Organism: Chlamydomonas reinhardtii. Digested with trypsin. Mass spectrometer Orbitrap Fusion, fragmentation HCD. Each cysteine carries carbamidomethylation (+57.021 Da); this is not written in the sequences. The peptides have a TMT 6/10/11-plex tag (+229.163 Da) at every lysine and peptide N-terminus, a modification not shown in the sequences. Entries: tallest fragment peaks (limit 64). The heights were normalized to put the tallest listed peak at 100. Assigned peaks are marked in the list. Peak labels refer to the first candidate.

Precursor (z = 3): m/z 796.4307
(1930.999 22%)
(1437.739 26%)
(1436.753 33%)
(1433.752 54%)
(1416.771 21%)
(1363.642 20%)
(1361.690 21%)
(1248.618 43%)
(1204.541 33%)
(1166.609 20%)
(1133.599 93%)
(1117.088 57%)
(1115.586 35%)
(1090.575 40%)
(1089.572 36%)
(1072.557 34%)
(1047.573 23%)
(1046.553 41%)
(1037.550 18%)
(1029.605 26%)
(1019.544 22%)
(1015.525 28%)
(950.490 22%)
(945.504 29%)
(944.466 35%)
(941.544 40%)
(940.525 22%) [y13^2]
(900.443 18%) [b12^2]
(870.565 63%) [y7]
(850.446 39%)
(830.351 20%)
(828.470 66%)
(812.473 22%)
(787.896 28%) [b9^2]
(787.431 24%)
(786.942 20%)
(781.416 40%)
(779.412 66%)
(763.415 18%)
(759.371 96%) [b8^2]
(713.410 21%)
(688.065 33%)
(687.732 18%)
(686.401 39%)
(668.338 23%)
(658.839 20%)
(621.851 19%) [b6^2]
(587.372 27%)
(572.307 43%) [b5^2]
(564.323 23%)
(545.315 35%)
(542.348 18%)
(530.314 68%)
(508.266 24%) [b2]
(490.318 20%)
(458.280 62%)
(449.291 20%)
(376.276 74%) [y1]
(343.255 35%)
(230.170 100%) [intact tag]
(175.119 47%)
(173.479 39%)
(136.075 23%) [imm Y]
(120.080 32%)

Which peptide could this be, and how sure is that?
DYYKDVCN(deam)GPAGVLK, probability 90%

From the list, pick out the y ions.
y1, y7 and y13.